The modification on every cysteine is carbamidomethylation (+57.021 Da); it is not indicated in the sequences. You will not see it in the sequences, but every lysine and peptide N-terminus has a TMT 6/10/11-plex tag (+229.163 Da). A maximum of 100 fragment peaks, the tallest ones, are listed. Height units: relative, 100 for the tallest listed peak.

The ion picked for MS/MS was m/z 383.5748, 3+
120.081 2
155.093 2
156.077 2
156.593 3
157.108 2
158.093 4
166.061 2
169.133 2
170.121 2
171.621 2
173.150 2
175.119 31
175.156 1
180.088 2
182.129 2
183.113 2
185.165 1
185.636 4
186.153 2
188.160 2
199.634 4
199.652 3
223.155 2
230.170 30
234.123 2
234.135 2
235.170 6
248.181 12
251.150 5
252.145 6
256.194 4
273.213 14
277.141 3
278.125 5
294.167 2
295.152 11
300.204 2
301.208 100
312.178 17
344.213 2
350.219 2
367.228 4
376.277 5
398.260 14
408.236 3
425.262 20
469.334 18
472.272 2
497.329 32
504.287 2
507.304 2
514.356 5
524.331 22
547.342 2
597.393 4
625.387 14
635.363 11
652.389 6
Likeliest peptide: APVQVIHR 0.99
Elemental formula: C49[13C]4H90N15[15N]O12 | Monoisotopic mass: 1147.7029 Da | Precursor mass error: -0.3 ppm | Bond coverage: 7 of 7 | Protein match: Proteasomal ATPase-associated factor 1 (PAAF1, Q9BRP4) | Location: 313-320 | Taxon: Homo sapiens | Neutral mass: 1147.703 Da
Fragment annotation:
- 301.21: b1
- 497.33: b3
- 175.12: y1
- 230.17: whole tag
- 524.33: y4
- 425.26: y3
- 469.33: a3
- 312.18: y2
- 398.26: b2
- 625.39: b4
- 273.21: a1
- 635.36: y5-17
- 295.15: y2-17
- 652.39: y5
- 251.15: int. IH
- 597.39: a4
- 158.09: y1-17
- 156.59: y2^2+
- 408.24: y3-17
- 157.11: y1-18
- 294.17: y2-18
- 350.22: int. VIH
- 507.30: y4-17
- 223.16: int. IH-28

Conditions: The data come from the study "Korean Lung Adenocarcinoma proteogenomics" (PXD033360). Derived from Homo sapiens. Experimental condition: material: lung tissue; clinical group: never-smoker lung adenocarcinoma without EGFR or ALK alteration; extract: tryptic peptides, high-pH reversed-phase fraction, global proteome; fraction: 1. Cleavage enzyme: trypsin. Fragmentation was carried out by HCD, with Q Exactive as the instrument.